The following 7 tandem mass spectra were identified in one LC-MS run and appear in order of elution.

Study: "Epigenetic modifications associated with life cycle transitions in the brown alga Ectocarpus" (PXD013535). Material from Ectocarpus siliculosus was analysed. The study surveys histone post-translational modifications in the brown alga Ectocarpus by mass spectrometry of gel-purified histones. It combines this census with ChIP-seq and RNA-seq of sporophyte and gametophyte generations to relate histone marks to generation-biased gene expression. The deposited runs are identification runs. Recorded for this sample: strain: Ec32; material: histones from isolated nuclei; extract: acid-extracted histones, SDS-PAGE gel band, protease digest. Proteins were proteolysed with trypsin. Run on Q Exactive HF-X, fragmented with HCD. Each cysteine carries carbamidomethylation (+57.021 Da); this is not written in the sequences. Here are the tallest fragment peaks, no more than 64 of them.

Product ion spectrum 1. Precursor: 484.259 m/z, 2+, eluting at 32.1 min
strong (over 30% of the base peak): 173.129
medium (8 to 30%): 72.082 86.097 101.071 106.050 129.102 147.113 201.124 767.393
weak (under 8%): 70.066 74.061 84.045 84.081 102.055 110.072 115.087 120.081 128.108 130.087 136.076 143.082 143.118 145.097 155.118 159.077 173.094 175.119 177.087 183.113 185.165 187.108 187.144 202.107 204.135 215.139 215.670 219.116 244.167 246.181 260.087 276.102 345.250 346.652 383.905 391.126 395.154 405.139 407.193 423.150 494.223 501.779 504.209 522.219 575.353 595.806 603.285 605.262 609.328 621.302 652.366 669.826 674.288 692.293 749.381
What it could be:
- TVDGSYVVK | 99%
Share of listed intensity explained: 60%; Source protein: Rab GDP dissociation inhibitor (GDIC1, D8LRP8); Position in protein: 133-141; Neutral mass: 966.503 Da
Identified fragments: 147.113 -> y1, 246.181 -> y2, 345.250 -> y3, 652.366 -> y6, 767.393 -> y7, 201.124 -> b2, 129.102 -> y1-H2O, 130.087 -> y1-NH3, 749.381 -> y7-H2O, 183.113 -> b2-H2O, 605.262 -> b6-H2O, 74.061 -> a1, 173.129 -> a2, 260.087 -> int. DGS, 407.193 -> int. GSYV, 423.150 -> int. DGSY, 72.082 -> immonium V, 84.081 -> immonium K-NH3, 136.076 -> immonium Y

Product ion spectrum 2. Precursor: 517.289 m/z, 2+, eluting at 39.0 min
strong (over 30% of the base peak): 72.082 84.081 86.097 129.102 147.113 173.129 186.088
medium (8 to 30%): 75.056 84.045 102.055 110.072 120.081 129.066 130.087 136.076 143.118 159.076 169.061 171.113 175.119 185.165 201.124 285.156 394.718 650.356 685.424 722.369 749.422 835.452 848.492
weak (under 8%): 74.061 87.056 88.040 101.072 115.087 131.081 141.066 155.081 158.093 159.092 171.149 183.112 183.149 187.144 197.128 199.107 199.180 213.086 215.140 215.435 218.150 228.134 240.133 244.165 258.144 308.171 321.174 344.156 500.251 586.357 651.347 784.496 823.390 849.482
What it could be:
- GQVVGM[Oxidation]LSVK | 90%
Share of listed intensity explained: 53%; Source protein: CBS domain-containing protein (Esi_0008_0234, D7G770); Position in protein: 170-179; Neutral mass: 1032.563 Da
Identified fragments: 147.113 -> y1, 650.356 -> y6, 749.422 -> y7, 848.492 -> y8, 186.088 -> b2, 285.156 -> b3, 129.102 -> y1-H2O, 130.087 -> y1-NH3, 586.357 -> y6-CH4SO, 685.424 -> y7-CH4SO, 784.496 -> y8-CH4SO, 169.061 -> b2-NH3, 158.093 -> a2, 72.082 -> immonium V, 84.045 -> immonium Q-NH3, 84.081 -> immonium K-NH3, 86.097 -> immonium L/I, 101.072 -> immonium Q

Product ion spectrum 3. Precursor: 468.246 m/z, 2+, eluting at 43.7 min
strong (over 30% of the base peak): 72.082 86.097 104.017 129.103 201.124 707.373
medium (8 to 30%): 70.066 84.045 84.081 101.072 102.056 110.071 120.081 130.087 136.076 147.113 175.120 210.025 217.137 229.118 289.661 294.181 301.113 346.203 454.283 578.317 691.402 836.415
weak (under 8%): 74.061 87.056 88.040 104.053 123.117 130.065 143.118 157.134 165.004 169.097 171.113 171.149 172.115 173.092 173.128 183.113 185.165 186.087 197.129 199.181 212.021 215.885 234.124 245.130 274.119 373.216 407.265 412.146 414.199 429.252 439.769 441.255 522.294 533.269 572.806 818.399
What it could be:
- VEGQDLFK | 99%
Share of listed intensity explained: 60%; Source protein: Methionine synthase (MTR, D7FUT0); Position in protein: 1117-1124; Neutral mass: 934.477 Da
Identified fragments: 147.113 -> y1, 294.181 -> y2, 407.265 -> y3, 522.294 -> y4, 707.373 -> y6, 836.415 -> y7, 229.118 -> b2, 414.199 -> b4, 129.103 -> y1-H2O, 130.087 -> y1-NH3, 818.399 -> y7-H2O, 201.124 -> a2, 186.087 -> int. GQ, 301.113 -> int. GQD, 72.082 -> immonium V, 84.045 -> immonium E-H2O, 84.081 -> immonium K-NH3, 86.097 -> immonium L/I, 88.040 -> immonium D, 101.072 -> immonium Q, 102.056 -> immonium E, 120.081 -> immonium F

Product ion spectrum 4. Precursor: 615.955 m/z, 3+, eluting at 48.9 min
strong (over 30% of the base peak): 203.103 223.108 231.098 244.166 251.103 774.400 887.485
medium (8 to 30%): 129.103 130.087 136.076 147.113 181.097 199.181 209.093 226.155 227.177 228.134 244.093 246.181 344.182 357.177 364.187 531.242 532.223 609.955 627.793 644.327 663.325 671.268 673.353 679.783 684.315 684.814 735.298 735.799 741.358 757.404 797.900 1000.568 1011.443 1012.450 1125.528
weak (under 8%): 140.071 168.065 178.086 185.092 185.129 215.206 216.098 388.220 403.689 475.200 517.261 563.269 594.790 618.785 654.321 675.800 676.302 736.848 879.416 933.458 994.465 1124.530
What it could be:
- EPFFHGHDNYDQLVK | 99%
Share of listed intensity explained: 29%; Source protein: non-specific serine/threonine protein kinase (Esi_0174_0014, D8LGL7); Position in protein: 225-239; Neutral mass: 1844.843 Da
Identified fragments: 147.113 -> y1, 246.181 -> y2, 244.166 -> y4^2, 994.465 -> y8, 594.790 -> y10^2, 663.325 -> y11^2, 736.848 -> y12^2, 129.103 -> y1-H2O, 130.087 -> y1-NH3, 654.321 -> y11-H2O^2, 209.093 -> b2-H2O, 475.200 -> b8-H2O^2, 532.223 -> b9-H2O^2, 671.268 -> b11-H2O^2, 735.298 -> b12-H2O^2, 735.799 -> b12-NH3^2, 609.955 -> prec-H2O^3, 357.177 -> int. DQL, 136.076 -> immonium Y
Probable co-eluting peptide: SYILNELDQNHEGSPK (3+, m/z 615.30): 251.103 -> b2, 364.187 -> b3, 388.220 -> y4, 517.261 -> y5, 1011.443 -> y9, 1124.530 -> y10

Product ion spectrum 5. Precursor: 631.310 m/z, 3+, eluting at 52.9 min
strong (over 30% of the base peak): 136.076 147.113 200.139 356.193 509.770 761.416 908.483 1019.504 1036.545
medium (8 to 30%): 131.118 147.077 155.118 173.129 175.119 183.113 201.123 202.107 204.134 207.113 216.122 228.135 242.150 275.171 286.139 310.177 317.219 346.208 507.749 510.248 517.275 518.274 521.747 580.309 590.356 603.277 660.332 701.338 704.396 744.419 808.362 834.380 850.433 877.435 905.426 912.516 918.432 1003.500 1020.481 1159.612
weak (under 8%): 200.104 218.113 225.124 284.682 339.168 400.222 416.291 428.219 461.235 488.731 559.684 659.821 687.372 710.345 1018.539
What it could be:
- RWFETNAHYLTYYK | 99%
Share of listed intensity explained: 19%; Source protein: PH domain-containing protein (Esi_0058_0020, D7G4R3); Position in protein: 26-39; Neutral mass: 1890.908 Da
Identified fragments: 147.113 -> y1, 310.177 -> y2, 687.372 -> y5, 850.433 -> y6, 905.426 -> b7, 521.747 -> b8^2, 603.277 -> b9^2, 659.821 -> b10^2, 710.345 -> b11^2, 147.077 -> y2-NH3^2, 701.338 -> b11-H2O^2, 877.435 -> a7, 136.076 -> immonium Y

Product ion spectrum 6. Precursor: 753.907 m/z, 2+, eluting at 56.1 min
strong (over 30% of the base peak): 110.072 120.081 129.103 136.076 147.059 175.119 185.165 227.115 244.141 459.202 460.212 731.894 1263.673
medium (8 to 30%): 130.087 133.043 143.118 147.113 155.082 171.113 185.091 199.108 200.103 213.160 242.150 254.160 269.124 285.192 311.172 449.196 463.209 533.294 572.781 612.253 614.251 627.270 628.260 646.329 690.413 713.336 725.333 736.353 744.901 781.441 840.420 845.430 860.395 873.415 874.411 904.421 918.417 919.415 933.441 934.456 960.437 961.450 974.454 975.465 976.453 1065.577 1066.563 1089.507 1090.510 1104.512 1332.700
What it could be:
- SRPTPLAAYVFER | 90%
Share of listed intensity explained: 31%; Source protein: Aldehyde dehydrogenase (Esi_0308_0033, D7FWM1); Position in protein: 441-453; Neutral mass: 1505.799 Da
Identified fragments: 175.119 -> y1, 1065.577 -> y9, 533.294 -> y9^2, 1263.673 -> y11, 244.141 -> b2, 1332.700 -> b12, 227.115 -> b2-NH3, 744.901 -> prec-H2O^2, 120.081 -> immonium F, 136.076 -> immonium Y

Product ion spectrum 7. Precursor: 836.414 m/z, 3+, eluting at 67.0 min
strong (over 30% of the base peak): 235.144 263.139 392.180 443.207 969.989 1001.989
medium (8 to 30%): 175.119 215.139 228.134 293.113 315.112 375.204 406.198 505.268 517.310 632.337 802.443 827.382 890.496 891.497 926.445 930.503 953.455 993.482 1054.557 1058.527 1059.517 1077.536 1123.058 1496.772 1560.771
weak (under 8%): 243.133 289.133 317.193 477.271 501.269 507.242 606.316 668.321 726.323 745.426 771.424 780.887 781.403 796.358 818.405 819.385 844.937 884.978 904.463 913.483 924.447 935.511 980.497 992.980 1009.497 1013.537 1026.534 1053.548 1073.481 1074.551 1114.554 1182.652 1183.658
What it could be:
- VYELPGCKPGETVM[Oxidation]QGLDSLAAR | 99%
Share of listed intensity explained: 78%; Source protein: fructose-bisphosphate aldolase (FBA1, D7FPZ7); Position in protein: 167-189; Neutral mass: 2506.220 Da
Identified fragments: 175.119 -> y1, 317.193 -> y3, 517.310 -> y5, 632.337 -> y6, 745.426 -> y7, 802.443 -> y8, 930.503 -> y9, 1077.536 -> y10, 1560.771 -> y15, 780.887 -> y15^2, 844.937 -> y16^2, 953.455 -> y18^2, 1001.989 -> y19^2, 1058.527 -> y20^2, 1123.058 -> y21^2, 263.139 -> b2, 392.180 -> b3, 505.268 -> b4, 913.483 -> y9-NH3, 1013.537 -> y10-CH4SO, 1059.517 -> y10-H2O, 1496.772 -> y15-CH4SO, 969.989 -> y19-CH4SO^2, 992.980 -> y19-H2O^2, 993.482 -> y19-NH3^2, 1026.534 -> y20-CH4SO^2, 235.144 -> a2, 477.271 -> a4, 215.139 -> int. EL-CO, 243.133 -> int. EL, 289.133 -> int. CK, 293.113 -> int. YE, 315.112 -> int. PGC, 406.198 -> int. YEL, 443.207 -> int. PGCK